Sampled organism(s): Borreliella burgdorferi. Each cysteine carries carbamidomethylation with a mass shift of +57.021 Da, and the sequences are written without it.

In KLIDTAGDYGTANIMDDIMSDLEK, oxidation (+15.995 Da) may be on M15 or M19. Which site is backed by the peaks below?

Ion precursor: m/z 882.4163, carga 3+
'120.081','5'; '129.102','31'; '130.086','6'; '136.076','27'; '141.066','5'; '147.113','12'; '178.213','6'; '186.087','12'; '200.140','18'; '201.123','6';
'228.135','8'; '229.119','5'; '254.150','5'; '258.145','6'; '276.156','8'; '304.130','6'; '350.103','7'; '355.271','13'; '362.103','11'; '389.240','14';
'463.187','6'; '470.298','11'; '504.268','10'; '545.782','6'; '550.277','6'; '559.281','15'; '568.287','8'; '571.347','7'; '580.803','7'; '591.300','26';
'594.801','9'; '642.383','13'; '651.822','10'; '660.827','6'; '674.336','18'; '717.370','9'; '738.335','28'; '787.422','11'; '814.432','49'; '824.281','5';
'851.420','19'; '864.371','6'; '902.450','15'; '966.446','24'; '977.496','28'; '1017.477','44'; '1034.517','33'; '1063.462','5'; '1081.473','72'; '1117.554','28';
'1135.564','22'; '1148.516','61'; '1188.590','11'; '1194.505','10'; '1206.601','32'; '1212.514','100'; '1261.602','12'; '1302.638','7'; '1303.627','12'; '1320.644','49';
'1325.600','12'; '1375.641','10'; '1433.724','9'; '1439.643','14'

The modified site is M19, giving KLIDTAGDYGTANIMDDIM[Oxidation]SDLEK. ion(s): y6 at 738.335, y8 at 966.446 and y9 at 1081.473 | fits: M19 | does not fit: M15.

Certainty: secure, 99%
Annotation: 147.11 -> y1, 276.16 -> y2, 389.24 -> y3, 504.27 -> y4, 591.30 -> y5, 738.34 -> y6, 851.42 -> y7, 966.45 -> y8, 1081.47 -> y9, 1212.51 -> y10, 1325.60 -> y11, 1439.64 -> y12, 355.27 -> b3, 470.30 -> b4, 571.35 -> b5, 642.38 -> b6, 814.43 -> b8, 977.50 -> b9, 1034.52 -> b10, 1135.56 -> b11, 568.29 -> b11^2, 1206.60 -> b12, 1320.64 -> b13, 660.83 -> b13^2, 1433.72 -> b14, 717.37 -> b14^2, 129.10 -> y1-H2O, 130.09 -> y1-NH3, 258.15 -> y2-H2O, 674.34 -> y6-CH4SO, 787.42 -> y7-CH4SO, 902.45 -> y8-CH4SO, 1017.48 -> y9-CH4SO, 1063.46 -> y9-H2O, 1148.52 -> y10-CH4SO, 1194.51 -> y10-H2O, 1261.60 -> y11-CH4SO, 1375.64 -> y12-CH4SO, 1117.55 -> b11-H2O, 559.28 -> b11-H2O^2, 1188.59 -> b12-H2O, 594.80 -> b12-H2O^2, 1302.64 -> b13-H2O, 1303.63 -> b13-NH3, 651.82 -> b13-H2O^2, 186.09 -> int(AN), 200.14 -> int(NI-CO), 201.12 -> int(ID-CO), 228.14 -> int(NI), 229.12 -> int(ID), 350.10 -> int(M[Oxidation]SD), 362.10 -> int(MDD), 463.19 -> int(DIM[Oxidation]S), 136.08 -> imm. Y